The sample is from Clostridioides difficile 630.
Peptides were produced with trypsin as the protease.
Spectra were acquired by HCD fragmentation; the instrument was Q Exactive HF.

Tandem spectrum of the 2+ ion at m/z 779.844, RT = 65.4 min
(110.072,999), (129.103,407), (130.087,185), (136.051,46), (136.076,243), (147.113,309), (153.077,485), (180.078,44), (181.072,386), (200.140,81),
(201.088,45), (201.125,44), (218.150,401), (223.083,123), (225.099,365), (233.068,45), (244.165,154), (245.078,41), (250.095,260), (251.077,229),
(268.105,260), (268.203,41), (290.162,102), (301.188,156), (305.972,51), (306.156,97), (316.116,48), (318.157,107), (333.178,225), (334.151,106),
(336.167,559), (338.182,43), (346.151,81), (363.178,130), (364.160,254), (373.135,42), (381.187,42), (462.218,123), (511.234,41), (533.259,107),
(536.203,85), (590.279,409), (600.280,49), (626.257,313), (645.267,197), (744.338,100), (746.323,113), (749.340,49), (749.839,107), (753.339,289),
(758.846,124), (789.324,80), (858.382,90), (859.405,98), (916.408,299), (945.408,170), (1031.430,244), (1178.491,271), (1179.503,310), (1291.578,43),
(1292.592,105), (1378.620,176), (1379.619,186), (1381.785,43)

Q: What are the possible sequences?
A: [+43.0058]-HSLFDYYGAEDAK
P(correct): 0.90

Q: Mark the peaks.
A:
147.113 → y1
218.150 → y2
333.178 → y3
462.218 → y4
533.259 → y5
590.279 → y6
753.339 → y7
916.408 → y8
1031.430 → y9
1178.491 → y10
1291.578 → y11
1378.620 → y12
181.072 → b1
268.105 → b2
381.187 → b3
129.103 → y1-H2O
130.087 → y1-NH3
200.140 → y2-H2O
201.125 → y2-NH3
250.095 → b2-H2O
363.178 → b3-H2O
153.077 → a1
201.088 → internal AE
245.078 → internal ED
316.116 → internal AED
373.135 → internal GAED
110.072 → immonium H
136.076 → immonium Y
1179.503 → y10 13C
1379.619 → y12 13C

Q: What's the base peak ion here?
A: It is immonium H at m/z 110.072: the immonium ion of histidine.